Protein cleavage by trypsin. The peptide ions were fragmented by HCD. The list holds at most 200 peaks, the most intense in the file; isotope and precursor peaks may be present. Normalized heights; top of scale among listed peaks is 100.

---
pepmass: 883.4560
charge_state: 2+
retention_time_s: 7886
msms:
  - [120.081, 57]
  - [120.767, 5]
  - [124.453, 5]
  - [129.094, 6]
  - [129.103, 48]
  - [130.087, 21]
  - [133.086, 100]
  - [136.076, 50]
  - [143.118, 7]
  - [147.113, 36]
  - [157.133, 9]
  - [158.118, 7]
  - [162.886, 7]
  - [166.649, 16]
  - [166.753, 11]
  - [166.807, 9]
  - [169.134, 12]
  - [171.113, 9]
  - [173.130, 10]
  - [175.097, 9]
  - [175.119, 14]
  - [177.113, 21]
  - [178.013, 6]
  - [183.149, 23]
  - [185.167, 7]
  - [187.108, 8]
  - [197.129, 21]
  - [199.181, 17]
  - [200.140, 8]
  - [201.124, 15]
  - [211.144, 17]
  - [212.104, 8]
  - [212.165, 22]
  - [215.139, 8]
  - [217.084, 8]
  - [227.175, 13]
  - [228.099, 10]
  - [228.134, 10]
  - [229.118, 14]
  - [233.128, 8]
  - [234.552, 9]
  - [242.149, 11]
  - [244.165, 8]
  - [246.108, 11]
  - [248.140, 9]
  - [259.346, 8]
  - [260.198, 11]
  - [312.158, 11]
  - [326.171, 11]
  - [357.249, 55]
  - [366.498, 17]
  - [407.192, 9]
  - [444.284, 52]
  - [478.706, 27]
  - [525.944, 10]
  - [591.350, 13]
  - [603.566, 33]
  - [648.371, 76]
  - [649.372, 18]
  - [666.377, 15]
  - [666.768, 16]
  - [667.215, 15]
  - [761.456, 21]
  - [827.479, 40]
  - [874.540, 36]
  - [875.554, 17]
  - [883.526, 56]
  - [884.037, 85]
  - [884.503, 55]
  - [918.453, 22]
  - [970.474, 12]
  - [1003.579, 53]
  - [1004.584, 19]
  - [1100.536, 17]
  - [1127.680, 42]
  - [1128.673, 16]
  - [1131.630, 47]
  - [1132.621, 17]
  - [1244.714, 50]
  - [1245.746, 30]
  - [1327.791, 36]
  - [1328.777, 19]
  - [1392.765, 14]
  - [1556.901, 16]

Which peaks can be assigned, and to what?
120.081 imm(F); 129.103 y1-H2O; 130.087 y1-NH3; 147.113 y1; 228.099 b3-H2O; 246.108 b3; 260.198 y2; 357.249 y3; 444.284 y4; 591.350 y5; 648.371 y6; 649.372 y6 isotope; 761.456 y7; 874.540 y8; 1003.579 y9; 1004.584 y9 isotope; 1100.536 b10-H2O; 1131.630 y10; 1244.714 y11

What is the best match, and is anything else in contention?
TGSEM(ox)LQELLGFSPLK, very strong, 99%

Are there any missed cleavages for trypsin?
Count: 0.

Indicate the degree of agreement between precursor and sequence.
Calculation gives m/z 883.4557, hence an error of +0.4 ppm.